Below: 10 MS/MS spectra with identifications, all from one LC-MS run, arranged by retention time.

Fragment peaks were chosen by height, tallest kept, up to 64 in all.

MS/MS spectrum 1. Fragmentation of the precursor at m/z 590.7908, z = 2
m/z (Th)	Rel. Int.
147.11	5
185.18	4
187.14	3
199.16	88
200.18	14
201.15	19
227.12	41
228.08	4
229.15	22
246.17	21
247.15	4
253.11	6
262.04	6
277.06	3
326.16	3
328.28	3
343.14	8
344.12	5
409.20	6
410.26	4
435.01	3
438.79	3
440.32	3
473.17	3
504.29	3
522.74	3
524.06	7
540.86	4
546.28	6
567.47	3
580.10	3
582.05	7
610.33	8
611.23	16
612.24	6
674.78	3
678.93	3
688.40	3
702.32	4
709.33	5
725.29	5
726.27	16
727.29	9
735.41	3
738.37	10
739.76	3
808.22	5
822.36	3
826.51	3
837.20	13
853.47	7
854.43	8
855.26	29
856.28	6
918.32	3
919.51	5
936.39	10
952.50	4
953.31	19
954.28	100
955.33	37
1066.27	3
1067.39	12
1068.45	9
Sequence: IIVEN[Deamidated]SDFDK
Chance of being right: 95%
Protein: Acetylornithine aminotransferase (argD, D6GTY0)
Annotated peaks: [(147.11, "y1"), (199.16, "a2"), (227.12, "b2"), (262.04, "y2"), (326.16, "b3"), (409.20, "y3"), (524.06, "y4"), (611.23, "y5"), (612.24, "y5 M+1"), (726.27, "y6"), (727.29, "y6 M+1"), (837.20, "y7-H2O"), (855.26, "y7"), (856.28, "y7 M+1"), (919.51, "b8"), (936.39, "y8-H2O"), (954.28, "y8"), (955.33, "y8 M+1"), (1067.39, "y9"), (1068.45, "y9 M+1")]

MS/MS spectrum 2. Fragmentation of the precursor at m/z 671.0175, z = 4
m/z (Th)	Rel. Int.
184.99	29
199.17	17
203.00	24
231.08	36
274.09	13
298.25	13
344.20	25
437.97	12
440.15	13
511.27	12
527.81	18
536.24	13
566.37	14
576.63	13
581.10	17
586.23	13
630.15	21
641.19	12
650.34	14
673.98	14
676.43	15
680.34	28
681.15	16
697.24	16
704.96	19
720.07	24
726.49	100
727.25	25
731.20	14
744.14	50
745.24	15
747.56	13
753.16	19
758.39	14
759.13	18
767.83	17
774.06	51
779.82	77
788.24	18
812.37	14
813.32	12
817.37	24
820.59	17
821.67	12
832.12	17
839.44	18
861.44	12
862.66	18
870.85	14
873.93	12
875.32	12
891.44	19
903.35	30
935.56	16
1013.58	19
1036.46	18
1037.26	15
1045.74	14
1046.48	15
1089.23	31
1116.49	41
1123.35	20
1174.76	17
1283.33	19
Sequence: DDIC[Carbamidomethyl]SGYETHGEFDYFNGNHM[Oxidation]R as its M+1 isotope
Chance of being right: 98%
Protein: Uncharacterized protein (HMPREF0389_00225, D6GRL9)
Annotated peaks: [(203.00, "a2"), (231.08, "b2"), (344.20, "b3"), (527.81, "y8²⁺"), (630.15, "y5 or b6-H2O"), (673.98, "b12-H2O²⁺"), (726.49, "y18³⁺"), (779.82, "y19³⁺"), (820.59, "y13²⁺"), (870.85, "y14²⁺"), (891.44, "y7"), (935.56, "y15²⁺"), (1036.46, "y8-H2O or y17-H2O²⁺"), (1045.74, "y17²⁺ or b18-H2O²⁺"), (1089.23, "y18²⁺"), (1283.33, "y21²⁺")]

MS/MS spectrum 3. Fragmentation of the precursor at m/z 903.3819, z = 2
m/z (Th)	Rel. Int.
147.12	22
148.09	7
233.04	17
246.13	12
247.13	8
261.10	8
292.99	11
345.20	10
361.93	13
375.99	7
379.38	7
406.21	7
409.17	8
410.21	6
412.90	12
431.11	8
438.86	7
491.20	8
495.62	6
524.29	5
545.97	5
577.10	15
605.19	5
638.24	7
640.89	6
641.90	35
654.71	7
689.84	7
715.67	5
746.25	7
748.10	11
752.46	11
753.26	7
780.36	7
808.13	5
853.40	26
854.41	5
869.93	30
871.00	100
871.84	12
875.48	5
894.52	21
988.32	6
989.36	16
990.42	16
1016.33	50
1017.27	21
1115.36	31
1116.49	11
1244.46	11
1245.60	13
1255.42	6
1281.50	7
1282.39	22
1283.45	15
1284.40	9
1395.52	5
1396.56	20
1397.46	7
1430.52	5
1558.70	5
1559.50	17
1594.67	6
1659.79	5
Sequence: MEN[Deamidated]GEEVYTNFENTK
Chance of being right: 98%
Protein: R-phenyllactate dehydratase, medium subunit (fldB, D6GTN5)
Annotated peaks: [(147.12, "y1"), (233.04, "a2"), (261.10, "b2"), (345.20, "y3-NH3"), (361.93, "y3"), (375.99, "b3"), (491.20, "y4"), (638.24, "y5"), (715.67, "y12²⁺"), (752.46, "y6"), (753.26, "y6 M+1"), (853.40, "y7"), (854.41, "y7 M+1"), (894.52, "prec-H2O²⁺"), (1016.33, "y8"), (1017.27, "y8 M+1"), (1115.36, "y9"), (1116.49, "y9 M+1"), (1244.46, "y10"), (1430.52, "y12"), (1558.70, "b13"), (1659.79, "b14")]

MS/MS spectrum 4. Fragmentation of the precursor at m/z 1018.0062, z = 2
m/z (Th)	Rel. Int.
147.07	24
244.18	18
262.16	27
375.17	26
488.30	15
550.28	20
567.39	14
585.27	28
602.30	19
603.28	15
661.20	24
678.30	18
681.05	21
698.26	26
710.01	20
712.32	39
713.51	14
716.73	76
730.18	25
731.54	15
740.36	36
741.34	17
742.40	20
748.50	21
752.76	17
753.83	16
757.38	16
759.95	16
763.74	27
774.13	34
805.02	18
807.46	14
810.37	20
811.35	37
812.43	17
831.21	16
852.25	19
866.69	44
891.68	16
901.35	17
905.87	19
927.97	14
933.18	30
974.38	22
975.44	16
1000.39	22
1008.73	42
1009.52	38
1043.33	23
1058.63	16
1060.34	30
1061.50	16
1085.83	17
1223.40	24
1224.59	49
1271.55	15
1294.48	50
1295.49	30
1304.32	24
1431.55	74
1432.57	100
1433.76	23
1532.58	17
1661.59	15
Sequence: GLMTTVHAYTNDQNILDK as its M+1 isotope
Chance of being right: 98%
Protein: Glyceraldehyde-3-phosphate dehydrogenase (gap, D6GSK9)
Annotated peaks: [(147.07, "y1"), (262.16, "y2"), (375.17, "y3"), (488.30, "y4"), (585.27, "b6-H2O or y5-NH3"), (602.30, "y5"), (712.32, "a7 or y6-H2O"), (716.73, "b13²⁺ or y12²⁺"), (730.18, "y6"), (740.36, "b7"), (741.34, "b7 M+1"), (774.13, "b14²⁺"), (807.46, "y14-H2O²⁺"), (811.35, "b8"), (812.43, "b8 M+1"), (866.69, "y15²⁺"), (974.38, "b9"), (975.44, "b9 M+1"), (1008.73, "prec-H2O²⁺"), (1043.33, "y9-NH3"), (1060.34, "y9"), (1061.50, "y9 M+1"), (1223.40, "y10"), (1294.48, "y11"), (1295.49, "y11 M+1"), (1304.32, "b12"), (1431.55, "y12"), (1432.57, "b13"), (1433.76, "b13 M+1")]

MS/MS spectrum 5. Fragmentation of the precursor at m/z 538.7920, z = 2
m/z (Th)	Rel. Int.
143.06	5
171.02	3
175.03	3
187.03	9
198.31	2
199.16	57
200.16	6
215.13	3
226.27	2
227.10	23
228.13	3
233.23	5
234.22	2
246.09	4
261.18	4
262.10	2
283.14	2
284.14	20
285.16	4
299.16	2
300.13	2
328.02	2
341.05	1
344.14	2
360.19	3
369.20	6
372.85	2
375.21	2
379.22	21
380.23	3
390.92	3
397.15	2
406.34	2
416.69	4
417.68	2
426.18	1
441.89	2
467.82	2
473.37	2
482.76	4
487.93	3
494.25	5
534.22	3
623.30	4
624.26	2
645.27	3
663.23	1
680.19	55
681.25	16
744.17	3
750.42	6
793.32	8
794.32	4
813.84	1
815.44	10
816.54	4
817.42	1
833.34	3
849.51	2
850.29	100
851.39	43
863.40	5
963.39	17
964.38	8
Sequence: ILGIGEN[Deamidated]GFR
Chance of being right: 98%
Protein: TRAP transporter solute receptor, DctP family (HMPREF0389_00949, D6GQH4)
Annotated peaks: [(175.03, "y1"), (199.16, "a2"), (227.10, "b2"), (284.14, "b3"), (369.20, "a4"), (379.22, "y3 or b4-H2O"), (494.25, "y4"), (623.30, "y5"), (624.26, "y5 M+1"), (680.19, "y6"), (793.32, "y7"), (794.32, "y7 M+1"), (833.34, "y8-NH3"), (850.29, "y8"), (851.39, "y8 M+1"), (963.39, "y9"), (964.38, "y9 M+1")]

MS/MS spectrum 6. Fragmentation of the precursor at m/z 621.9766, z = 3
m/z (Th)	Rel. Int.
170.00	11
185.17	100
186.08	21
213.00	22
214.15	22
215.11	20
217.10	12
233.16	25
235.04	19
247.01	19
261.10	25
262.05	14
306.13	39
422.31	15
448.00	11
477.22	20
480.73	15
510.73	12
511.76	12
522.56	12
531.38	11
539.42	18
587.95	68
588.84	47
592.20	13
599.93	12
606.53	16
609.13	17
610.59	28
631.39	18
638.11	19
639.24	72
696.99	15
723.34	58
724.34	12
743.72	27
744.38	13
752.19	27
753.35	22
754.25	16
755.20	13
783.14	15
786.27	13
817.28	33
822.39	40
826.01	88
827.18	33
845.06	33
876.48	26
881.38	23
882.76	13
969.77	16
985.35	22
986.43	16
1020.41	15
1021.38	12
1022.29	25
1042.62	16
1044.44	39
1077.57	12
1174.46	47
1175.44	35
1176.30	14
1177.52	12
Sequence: IVFLDTPGHEAFTEMR as its M+1 isotope
Chance of being right: 99%
Protein: Translation initiation factor IF-2 (infB, D6GRX2)
Annotated peaks: [(185.17, "a2"), (213.00, "b2"), (306.13, "y2"), (422.31, "b8²⁺"), (510.73, "y8²⁺"), (539.42, "y9²⁺"), (587.95, "y10²⁺"), (638.11, "y11²⁺"), (752.19, "y13²⁺"), (786.27, "b7"), (826.01, "y14²⁺"), (845.06, "b15²⁺"), (1020.41, "y8"), (1021.38, "y8 M+1"), (1077.57, "y9"), (1174.46, "y10"), (1175.44, "y10 M+1")]

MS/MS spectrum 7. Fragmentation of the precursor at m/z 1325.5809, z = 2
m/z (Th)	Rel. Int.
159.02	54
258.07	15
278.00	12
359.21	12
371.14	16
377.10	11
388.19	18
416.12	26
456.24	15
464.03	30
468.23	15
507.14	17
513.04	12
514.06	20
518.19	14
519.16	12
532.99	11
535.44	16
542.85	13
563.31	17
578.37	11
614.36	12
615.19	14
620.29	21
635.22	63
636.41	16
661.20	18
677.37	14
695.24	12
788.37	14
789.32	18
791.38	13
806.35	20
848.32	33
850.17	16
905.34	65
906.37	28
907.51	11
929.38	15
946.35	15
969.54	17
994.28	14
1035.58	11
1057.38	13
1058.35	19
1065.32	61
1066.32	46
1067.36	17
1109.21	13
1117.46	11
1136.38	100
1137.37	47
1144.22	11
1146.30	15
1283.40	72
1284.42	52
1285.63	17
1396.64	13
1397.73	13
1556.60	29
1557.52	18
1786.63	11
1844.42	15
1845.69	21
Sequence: ASAWFNEGTEC[Carbamidomethyl]IFAC[Carbamidomethyl]GGGVGNSVMK as its M+1 isotope
Chance of being right: 99%
Protein: Basic membrane protein (HMPREF0389_01008, D6GQN3)
Annotated peaks: [(278.00, "y2"), (377.10, "y3"), (388.19, "a4"), (416.12, "b4"), (464.03, "y4"), (578.37, "y5"), (635.22, "y6"), (636.41, "y6 M+1"), (788.37, "b7-H2O"), (789.32, "b7-NH3"), (791.38, "y8"), (806.35, "b7"), (848.32, "y9"), (905.34, "y10"), (906.37, "y10 M+1"), (946.35, "b9-H2O"), (1065.32, "y11"), (1066.32, "y11 M+1"), (1117.46, "y21²⁺"), (1136.38, "y12"), (1137.37, "y12 M+1"), (1283.40, "y13"), (1284.42, "y13 M+1"), (1396.64, "y14"), (1397.73, "y14 M+1"), (1556.60, "y15"), (1557.52, "y15 M+1"), (1786.63, "y17")]

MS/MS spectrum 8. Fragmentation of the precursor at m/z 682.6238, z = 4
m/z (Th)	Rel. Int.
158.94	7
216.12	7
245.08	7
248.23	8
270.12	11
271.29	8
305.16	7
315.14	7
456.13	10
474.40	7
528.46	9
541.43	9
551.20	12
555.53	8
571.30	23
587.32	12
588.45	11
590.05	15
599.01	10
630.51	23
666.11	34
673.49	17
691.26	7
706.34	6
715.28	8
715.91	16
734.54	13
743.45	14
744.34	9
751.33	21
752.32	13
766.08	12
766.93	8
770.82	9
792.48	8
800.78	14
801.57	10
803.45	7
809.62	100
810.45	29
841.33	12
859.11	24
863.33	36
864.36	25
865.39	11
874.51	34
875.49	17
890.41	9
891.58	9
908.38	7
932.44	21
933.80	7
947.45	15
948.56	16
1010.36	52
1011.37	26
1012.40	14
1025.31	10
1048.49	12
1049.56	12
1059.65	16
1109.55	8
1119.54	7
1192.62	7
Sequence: KIEEAYEFVSTVAAEGKPILFVGTK as its M+1 isotope
Chance of being right: 99%
Protein: Small ribosomal subunit protein uS2 (rpsB, D6GRX9)
Annotated peaks: [(248.23, "y2"), (305.16, "y3"), (551.20, "y5"), (555.53, "b9²⁺"), (571.30, "b5"), (599.01, "b10²⁺"), (630.51, "y12²⁺"), (666.11, "y13²⁺"), (715.91, "y14²⁺"), (734.54, "b13²⁺"), (766.08, "y15²⁺"), (809.62, "y16²⁺"), (859.11, "y17²⁺"), (863.33, "b7 or b16²⁺"), (874.51, "y8"), (875.49, "y8 M+1"), (932.44, "y18²⁺"), (1010.36, "b8"), (1011.37, "b8 M+1"), (1059.65, "y10"), (1109.55, "b9")]

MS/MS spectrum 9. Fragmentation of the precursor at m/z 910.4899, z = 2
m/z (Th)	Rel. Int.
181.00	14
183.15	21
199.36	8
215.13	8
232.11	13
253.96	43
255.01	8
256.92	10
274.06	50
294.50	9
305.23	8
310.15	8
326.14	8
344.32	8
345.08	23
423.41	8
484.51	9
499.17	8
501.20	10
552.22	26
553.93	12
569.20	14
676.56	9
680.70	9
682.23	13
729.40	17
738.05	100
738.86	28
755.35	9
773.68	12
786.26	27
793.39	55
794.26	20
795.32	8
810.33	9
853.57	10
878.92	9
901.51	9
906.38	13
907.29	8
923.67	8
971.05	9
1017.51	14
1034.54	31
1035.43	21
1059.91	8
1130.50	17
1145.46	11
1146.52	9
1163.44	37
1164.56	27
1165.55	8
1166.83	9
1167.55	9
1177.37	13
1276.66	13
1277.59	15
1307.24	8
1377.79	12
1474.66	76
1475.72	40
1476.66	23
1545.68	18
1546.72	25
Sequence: IC[Carbamidomethyl]APTLEQIGAIELYK as its M+1 isotope
Chance of being right: 99%
Protein: Aminotransferase (HMPREF0389_00952, D6GQH7)
Annotated peaks: [(274.06, "b2"), (310.15, "y2"), (345.08, "b3"), (552.22, "y4"), (738.05, "y13²⁺"), (793.39, "y7"), (794.26, "y7 M+1"), (853.57, "y15²⁺"), (906.38, "y8"), (907.29, "y8 M+1"), (1017.51, "y9-NH3"), (1034.54, "y9"), (1035.43, "y9 M+1"), (1163.44, "y10"), (1164.56, "y10 M+1"), (1276.66, "y11"), (1377.79, "y12"), (1474.66, "y13"), (1475.72, "y13 M+1"), (1545.68, "y14")]

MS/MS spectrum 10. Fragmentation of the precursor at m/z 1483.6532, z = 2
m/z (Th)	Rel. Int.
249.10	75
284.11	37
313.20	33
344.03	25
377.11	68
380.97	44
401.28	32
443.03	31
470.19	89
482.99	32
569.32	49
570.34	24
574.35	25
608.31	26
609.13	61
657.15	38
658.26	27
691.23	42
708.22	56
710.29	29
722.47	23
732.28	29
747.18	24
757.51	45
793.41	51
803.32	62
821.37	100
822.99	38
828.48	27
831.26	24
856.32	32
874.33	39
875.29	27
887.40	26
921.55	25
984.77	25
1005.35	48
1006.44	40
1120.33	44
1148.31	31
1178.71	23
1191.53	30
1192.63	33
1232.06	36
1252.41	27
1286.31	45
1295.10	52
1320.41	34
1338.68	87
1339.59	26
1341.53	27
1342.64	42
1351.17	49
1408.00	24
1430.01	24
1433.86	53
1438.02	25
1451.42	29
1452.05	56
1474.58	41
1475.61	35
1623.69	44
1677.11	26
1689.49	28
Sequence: TM[Oxidation]QPYAIYNEDGLDFADMAAYVADHK as its M+1 isotope
Chance of being right: 98%
Protein: Glutamate dehydrogenase (gluD, D6GU59)
Annotated peaks: [(249.10, "b2"), (284.11, "y2"), (377.11, "b3"), (470.19, "y4"), (569.32, "y5"), (570.34, "y5 M+1"), (691.23, "b6-NH3"), (708.22, "b6"), (732.28, "y6"), (803.32, "y7"), (821.37, "b7"), (874.33, "y8"), (875.29, "y8 M+1"), (1005.35, "y9"), (1120.33, "y10"), (1191.53, "y11"), (1295.10, "y23²⁺"), (1338.68, "y12"), (1339.59, "y12 M+1"), (1342.64, "b11"), (1623.69, "y15")]

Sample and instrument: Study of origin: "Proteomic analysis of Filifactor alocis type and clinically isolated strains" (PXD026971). Sample source (organism): Filifactor alocis. Sample details: material: cells; medium: fastidious anaerobe agar; time: 3 days; extract: tryptic digest (PreOmics iST). Peptides were generated by digestion with trypsin. The instrument was Orbitrap Fusion, and the fragmentation method was HCD. Low-resolution MS/MS; allow 0.5 m/z on fragment masses.